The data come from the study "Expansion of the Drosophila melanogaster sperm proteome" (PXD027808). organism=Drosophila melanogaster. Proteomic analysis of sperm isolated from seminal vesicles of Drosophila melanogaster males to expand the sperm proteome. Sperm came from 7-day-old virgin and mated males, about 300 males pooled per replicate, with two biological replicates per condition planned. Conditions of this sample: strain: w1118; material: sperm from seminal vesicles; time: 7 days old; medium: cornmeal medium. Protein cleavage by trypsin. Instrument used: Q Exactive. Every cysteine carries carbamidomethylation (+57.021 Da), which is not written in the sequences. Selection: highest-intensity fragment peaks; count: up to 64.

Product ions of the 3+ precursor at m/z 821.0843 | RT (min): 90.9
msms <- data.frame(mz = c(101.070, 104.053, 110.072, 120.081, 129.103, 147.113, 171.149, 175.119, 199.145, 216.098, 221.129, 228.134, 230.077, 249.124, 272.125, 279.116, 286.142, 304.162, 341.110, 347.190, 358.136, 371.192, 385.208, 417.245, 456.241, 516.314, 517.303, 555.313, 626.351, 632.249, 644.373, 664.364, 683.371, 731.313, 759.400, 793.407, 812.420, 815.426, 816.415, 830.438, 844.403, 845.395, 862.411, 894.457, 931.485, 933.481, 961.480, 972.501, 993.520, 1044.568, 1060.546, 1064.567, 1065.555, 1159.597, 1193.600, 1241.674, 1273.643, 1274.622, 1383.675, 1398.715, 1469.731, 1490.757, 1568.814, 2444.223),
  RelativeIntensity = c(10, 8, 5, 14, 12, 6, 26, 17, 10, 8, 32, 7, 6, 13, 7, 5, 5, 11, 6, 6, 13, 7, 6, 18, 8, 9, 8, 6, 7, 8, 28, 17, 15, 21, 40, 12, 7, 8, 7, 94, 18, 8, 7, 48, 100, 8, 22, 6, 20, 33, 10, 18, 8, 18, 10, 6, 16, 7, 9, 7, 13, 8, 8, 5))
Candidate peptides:
- VVGDLAQFMVQNDLTADQVLER | 99%
Mods: none | Formula: C106H173N29O36S | Monoisotopic mass: 2460.2319 Da | Mass error: -0.3 ppm | Explained intensity: 61% | Neutral mass: 2460.231 Da | Order taken from the database: G3-D4, L5-A6, T15-A16
Peak annotations:
* 101.070 = Q immonium
* 104.053 = M immonium
* 120.081 = F immonium
* 171.149 = a2
* 175.119 = y1
* 199.145 = b2
* 228.134 = internal VQ
* 230.077 = internal ND
* 272.125 = internal VGD
* 279.116 = internal FM
* 286.142 = internal GDL
* 304.162 = y2
* 358.136 = internal QND
* 371.192 = b4
* 385.208 = internal VGDL
* 417.245 = y3
* 516.314 = y4
* 555.313 = b6
* 644.373 = y5
* 683.371 = b7
* 759.400 = y6
* 816.415 = y14^2
* 830.438 = b8
* 931.485 = y8
* 933.481 = a9
* 961.480 = b9
* 1044.568 = y9
* 1060.546 = b10
* 1159.597 = y10
* 1273.643 = y11
* 1383.675 = y12-H2O
Probable co-eluting peptide: TFMDHVLKPSIEAVTEFGLAEK, 3+, precursor 821.42. Ions: y1 147.113, b2 249.124, y3 347.190, b5 632.249, y6 664.364, y7 793.407, b7 844.403, y8 894.457, b8 972.501, y9 993.520, y10 1064.567, y11 1193.600, b12 1398.715, b14 1568.814